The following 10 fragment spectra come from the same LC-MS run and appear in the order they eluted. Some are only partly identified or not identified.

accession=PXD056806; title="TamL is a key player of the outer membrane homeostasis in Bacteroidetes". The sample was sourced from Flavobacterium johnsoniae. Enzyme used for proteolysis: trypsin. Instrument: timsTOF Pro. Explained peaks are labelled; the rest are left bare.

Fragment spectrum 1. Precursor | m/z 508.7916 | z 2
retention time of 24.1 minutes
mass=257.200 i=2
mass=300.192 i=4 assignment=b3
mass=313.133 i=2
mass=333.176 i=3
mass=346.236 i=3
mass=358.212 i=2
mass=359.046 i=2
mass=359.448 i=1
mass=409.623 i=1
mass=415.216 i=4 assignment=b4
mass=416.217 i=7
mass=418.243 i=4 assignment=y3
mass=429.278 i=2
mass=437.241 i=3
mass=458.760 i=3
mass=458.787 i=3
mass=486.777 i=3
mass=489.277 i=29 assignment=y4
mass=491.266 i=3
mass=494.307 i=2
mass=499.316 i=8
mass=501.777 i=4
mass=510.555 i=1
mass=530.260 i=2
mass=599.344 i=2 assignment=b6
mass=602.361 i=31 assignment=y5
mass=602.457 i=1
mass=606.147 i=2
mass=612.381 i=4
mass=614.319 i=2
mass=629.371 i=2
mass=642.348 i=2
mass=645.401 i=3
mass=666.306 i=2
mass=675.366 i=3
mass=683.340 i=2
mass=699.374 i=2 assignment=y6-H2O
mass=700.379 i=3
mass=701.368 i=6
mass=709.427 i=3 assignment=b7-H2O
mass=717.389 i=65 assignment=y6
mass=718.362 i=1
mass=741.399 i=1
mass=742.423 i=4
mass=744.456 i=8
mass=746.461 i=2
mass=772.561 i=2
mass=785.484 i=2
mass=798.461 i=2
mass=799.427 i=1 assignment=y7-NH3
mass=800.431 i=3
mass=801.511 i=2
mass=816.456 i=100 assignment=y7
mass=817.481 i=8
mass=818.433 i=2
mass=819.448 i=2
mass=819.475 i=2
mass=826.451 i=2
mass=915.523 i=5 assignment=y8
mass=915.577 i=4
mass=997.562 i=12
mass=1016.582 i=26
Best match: TVVDIAKDR 99%

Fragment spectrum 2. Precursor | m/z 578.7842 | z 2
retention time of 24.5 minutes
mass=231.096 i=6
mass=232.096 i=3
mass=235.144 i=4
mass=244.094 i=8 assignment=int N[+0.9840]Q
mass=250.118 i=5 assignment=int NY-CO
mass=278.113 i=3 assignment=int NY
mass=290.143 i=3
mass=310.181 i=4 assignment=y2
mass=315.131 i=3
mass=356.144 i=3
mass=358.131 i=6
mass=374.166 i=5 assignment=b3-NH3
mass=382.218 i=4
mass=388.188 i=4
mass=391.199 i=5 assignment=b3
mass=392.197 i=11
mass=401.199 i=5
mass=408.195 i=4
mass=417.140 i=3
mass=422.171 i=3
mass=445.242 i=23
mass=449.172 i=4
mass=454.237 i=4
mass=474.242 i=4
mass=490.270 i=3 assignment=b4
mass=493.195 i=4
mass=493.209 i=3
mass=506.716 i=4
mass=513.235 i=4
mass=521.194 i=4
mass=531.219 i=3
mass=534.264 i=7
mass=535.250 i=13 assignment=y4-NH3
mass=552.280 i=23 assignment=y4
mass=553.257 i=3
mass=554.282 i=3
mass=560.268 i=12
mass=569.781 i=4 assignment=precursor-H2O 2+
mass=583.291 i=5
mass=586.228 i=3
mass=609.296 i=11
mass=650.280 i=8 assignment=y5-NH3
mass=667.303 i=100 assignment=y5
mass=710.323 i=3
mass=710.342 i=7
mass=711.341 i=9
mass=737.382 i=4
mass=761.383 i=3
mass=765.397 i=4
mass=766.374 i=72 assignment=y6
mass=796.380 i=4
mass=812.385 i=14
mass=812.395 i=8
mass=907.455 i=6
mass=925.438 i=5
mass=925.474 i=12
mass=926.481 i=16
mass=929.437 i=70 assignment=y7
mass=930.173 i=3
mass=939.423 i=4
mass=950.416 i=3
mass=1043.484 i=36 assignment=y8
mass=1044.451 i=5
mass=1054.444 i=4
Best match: LNYVN[+0.9840]QNYK 98%

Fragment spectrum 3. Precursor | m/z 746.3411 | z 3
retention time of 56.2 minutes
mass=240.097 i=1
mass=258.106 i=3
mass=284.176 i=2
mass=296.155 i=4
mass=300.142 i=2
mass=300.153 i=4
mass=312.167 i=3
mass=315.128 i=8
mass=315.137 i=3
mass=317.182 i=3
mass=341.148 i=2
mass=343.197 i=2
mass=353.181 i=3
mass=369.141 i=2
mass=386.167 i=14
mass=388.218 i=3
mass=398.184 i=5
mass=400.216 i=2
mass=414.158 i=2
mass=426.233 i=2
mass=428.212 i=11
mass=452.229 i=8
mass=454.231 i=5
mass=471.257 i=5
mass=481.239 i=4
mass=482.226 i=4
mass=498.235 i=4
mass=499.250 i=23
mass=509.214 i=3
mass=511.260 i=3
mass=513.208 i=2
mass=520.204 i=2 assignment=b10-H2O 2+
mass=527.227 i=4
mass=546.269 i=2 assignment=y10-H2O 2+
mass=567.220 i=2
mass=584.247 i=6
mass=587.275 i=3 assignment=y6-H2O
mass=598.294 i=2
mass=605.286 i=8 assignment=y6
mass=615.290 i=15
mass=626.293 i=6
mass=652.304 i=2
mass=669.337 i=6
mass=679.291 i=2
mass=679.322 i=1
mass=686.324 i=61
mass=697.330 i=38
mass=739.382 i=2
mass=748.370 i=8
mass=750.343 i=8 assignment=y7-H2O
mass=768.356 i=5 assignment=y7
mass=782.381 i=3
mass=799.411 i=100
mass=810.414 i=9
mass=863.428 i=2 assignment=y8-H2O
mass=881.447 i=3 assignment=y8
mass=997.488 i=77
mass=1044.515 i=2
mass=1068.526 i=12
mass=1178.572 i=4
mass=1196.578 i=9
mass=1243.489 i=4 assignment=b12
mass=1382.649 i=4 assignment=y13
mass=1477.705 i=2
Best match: LDHSEGS[-18.0106]FDSADLIYGGDTQK 10% or LDHS[-18.0106]EGSFDSADLIYGGDTQK 10% or LD[-18.0106]HSEGSFDSADLIYGGDTQK 5% or LDHSE[-18.0106]GSFDSADLIYGGDTQK 5%
Same sequence; the site is what is uncertain.

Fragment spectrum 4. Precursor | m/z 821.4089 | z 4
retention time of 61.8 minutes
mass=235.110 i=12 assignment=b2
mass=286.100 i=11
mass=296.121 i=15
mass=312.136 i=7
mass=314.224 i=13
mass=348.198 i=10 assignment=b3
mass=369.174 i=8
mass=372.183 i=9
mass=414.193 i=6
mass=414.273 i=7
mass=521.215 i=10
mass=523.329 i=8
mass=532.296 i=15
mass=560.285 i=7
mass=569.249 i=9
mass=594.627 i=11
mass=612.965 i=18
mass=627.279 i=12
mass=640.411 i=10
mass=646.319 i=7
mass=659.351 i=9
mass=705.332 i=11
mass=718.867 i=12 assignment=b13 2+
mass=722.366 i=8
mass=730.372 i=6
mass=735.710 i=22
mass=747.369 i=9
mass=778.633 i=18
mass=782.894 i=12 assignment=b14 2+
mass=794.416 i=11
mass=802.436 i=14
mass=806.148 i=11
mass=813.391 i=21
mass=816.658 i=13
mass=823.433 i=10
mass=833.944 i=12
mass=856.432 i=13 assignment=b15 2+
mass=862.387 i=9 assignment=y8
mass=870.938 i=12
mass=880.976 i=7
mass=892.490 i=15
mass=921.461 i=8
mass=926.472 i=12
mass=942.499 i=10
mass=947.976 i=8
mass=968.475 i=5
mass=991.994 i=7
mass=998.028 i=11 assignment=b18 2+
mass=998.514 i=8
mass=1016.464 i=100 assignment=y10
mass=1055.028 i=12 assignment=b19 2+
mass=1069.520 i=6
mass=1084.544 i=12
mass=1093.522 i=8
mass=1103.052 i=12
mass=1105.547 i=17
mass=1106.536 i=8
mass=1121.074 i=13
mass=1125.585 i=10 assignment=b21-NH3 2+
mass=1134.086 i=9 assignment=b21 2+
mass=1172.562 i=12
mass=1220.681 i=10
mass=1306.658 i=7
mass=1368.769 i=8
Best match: AYLYDN[+0.9840]KKPEAAAQFALVNGTPGGTSSYGYK 70%

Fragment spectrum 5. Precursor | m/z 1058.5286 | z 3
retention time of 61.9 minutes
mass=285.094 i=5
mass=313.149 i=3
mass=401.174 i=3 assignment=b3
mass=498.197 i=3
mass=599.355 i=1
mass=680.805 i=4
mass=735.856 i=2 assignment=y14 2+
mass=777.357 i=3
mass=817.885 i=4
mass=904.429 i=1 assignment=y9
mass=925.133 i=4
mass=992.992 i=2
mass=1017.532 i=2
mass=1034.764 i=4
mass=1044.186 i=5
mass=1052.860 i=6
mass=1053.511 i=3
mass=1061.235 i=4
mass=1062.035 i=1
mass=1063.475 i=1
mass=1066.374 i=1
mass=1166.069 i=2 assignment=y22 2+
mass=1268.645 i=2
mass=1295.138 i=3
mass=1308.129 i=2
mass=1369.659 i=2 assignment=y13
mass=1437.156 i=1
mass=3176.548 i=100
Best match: VWDANKELYASNALQTTHNLSAQGN[+0.9840]LGEK 30% or VWDANKELYASNALQTTHNLSAQ[+0.9840]GNLGEK 25%
Same sequence; the site is what is uncertain.

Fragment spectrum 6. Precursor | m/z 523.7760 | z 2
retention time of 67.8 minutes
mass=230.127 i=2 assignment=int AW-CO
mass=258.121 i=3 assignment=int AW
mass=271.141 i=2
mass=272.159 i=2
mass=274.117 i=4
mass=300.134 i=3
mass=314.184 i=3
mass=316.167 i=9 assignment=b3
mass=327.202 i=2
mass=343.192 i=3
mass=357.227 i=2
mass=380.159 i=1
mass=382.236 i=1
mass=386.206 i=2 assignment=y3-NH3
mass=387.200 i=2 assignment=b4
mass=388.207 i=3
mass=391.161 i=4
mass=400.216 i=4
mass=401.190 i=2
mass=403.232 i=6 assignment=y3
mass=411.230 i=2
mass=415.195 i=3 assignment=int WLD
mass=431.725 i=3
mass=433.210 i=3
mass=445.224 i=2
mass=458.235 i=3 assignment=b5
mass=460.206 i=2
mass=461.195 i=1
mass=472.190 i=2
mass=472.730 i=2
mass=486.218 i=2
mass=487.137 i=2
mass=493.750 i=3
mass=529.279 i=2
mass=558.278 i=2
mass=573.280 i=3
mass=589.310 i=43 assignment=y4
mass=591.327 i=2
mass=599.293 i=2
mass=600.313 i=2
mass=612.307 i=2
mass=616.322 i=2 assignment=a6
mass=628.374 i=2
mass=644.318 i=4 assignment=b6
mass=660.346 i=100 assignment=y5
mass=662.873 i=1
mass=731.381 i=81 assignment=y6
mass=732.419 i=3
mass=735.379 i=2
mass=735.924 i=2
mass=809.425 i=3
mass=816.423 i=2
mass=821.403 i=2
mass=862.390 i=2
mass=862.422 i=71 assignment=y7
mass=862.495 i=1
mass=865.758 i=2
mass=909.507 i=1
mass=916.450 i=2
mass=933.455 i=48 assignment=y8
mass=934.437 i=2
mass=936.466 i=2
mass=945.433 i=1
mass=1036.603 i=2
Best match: LAMAAWLDR 99%

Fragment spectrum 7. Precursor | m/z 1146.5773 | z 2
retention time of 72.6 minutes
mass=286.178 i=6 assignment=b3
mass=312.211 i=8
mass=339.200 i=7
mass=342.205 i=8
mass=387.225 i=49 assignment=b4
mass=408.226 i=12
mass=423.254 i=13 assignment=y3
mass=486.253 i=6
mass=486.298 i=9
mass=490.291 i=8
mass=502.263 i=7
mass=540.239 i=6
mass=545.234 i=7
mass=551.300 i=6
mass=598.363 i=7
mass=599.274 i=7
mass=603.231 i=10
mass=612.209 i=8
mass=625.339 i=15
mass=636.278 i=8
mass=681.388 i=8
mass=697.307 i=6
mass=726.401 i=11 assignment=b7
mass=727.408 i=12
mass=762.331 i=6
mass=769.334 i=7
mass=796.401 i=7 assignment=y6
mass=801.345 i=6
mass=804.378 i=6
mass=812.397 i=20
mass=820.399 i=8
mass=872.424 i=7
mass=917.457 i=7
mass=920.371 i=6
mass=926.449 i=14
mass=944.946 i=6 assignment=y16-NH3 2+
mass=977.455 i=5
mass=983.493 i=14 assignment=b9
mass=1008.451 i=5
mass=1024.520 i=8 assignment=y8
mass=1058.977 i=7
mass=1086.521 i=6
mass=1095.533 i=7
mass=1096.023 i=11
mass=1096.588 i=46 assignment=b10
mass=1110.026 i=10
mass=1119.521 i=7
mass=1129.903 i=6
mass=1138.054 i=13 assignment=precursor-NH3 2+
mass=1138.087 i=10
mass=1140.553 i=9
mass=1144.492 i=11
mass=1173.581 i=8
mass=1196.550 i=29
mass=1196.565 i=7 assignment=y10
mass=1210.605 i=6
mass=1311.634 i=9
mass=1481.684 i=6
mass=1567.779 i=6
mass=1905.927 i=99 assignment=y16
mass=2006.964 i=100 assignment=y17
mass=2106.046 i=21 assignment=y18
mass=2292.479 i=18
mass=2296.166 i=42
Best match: SVVTPLEEQIN[+0.9840]GVENMQYIK 80%

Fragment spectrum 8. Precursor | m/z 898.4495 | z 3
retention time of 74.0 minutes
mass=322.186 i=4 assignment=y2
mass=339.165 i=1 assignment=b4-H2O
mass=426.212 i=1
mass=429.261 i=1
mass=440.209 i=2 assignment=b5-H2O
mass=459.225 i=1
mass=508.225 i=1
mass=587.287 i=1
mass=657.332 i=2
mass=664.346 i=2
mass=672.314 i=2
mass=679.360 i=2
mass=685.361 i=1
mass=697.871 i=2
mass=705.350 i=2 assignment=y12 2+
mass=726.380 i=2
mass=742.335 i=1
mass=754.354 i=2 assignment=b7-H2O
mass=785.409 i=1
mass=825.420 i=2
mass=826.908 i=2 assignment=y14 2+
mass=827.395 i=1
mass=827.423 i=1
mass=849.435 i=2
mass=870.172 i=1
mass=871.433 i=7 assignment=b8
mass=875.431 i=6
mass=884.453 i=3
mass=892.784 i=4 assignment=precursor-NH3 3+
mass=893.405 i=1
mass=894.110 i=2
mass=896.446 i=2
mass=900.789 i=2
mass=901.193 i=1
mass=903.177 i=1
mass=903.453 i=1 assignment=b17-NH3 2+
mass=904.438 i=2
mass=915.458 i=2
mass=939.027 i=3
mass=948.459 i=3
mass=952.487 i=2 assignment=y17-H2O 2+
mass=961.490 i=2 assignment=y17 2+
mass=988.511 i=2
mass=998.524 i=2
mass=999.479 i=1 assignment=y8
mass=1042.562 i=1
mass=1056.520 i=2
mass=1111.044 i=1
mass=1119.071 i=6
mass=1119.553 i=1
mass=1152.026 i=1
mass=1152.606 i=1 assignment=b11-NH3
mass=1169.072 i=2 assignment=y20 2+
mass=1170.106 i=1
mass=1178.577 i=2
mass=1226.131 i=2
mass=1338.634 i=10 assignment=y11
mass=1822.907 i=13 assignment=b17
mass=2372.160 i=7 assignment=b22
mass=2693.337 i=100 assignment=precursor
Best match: AN[+0.9840]GLTQWVGIKDAPQNQSLYADFR 75% or ANGLTQ[+0.9840]WVGIKDAPQNQSLYADFR 10%
Same sequence; the site is what is uncertain.

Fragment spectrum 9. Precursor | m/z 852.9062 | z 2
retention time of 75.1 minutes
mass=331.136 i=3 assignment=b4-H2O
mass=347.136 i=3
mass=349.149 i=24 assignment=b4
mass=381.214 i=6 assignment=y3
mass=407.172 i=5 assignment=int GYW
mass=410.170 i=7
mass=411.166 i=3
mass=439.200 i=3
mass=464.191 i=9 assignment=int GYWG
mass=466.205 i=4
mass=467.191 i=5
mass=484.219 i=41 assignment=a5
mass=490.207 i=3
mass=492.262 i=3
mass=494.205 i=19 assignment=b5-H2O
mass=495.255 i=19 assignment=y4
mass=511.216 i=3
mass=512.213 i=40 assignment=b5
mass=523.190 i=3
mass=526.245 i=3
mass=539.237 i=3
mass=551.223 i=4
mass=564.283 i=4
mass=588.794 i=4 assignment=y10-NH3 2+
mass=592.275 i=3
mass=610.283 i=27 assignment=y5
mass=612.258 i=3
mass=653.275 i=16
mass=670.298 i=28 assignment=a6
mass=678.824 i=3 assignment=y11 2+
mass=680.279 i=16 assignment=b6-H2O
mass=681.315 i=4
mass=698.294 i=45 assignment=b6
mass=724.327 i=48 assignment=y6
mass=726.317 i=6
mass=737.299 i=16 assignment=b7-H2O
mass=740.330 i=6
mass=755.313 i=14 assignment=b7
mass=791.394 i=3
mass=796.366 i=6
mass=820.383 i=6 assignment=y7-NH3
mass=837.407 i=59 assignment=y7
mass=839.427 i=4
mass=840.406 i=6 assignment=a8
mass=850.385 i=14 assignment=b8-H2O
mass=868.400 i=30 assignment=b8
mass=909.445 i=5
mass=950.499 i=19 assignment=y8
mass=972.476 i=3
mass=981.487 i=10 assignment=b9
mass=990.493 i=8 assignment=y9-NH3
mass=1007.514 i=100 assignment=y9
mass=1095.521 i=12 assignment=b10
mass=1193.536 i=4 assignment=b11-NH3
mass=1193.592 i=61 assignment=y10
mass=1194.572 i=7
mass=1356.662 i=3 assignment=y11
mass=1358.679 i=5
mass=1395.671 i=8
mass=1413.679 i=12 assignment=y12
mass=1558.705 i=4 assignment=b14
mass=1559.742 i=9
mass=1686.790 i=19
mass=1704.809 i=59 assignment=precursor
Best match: SGFGYWGILNN[+0.9840]NAYK 95%

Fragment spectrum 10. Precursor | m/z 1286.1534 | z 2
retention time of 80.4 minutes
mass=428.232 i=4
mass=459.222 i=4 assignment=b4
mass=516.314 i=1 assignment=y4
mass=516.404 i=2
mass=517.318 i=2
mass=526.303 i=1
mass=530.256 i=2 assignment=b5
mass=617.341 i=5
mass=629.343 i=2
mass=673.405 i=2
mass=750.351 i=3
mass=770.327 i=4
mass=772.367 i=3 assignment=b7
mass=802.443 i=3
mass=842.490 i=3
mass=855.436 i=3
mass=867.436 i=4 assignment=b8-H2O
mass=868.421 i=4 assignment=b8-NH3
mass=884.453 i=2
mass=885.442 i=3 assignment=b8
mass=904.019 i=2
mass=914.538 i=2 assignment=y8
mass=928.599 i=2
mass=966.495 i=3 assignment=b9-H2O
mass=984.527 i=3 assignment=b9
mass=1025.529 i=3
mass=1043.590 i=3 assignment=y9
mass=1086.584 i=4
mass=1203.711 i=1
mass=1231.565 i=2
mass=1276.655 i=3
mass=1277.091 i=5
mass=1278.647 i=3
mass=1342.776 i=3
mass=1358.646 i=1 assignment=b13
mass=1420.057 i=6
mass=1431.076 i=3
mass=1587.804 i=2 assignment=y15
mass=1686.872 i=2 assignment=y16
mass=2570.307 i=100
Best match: TEN[+0.9840]IAQNIVMDGAGIELEGVEIVR 85%